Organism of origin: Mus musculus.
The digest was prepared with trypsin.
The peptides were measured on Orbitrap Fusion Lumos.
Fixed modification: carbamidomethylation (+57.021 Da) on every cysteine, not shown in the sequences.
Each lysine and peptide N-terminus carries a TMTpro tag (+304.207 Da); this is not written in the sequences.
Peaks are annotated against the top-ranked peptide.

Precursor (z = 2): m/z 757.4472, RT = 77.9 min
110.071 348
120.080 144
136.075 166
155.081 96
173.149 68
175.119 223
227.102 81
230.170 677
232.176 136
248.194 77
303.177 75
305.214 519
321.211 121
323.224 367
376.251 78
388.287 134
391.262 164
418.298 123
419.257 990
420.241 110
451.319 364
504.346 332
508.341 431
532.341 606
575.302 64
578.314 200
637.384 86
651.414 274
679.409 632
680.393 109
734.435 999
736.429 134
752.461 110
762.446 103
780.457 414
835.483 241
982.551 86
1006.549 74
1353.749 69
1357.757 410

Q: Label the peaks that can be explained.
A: y1 +K 451.319; y2 +G 508.341; y3 +E 637.384; y4 +P 734.435; y5 +T 835.483; y6 +F 982.551; b1 +N 419.257; b2 +L 532.341; b3 +F 679.409; b4 +T 780.457; b6 +PE 1006.549; b4-H2O 762.446; a1 391.262; a2 504.346; a3 651.414; a4 752.461; internal-PE 227.102; immonium F 120.080; whole tag 305.214

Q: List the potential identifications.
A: NLFTPEGK
ID confidence: 99%
Other possibilities: n/a

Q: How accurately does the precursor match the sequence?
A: Expected m/z 757.4471; deviation +0.1 ppm.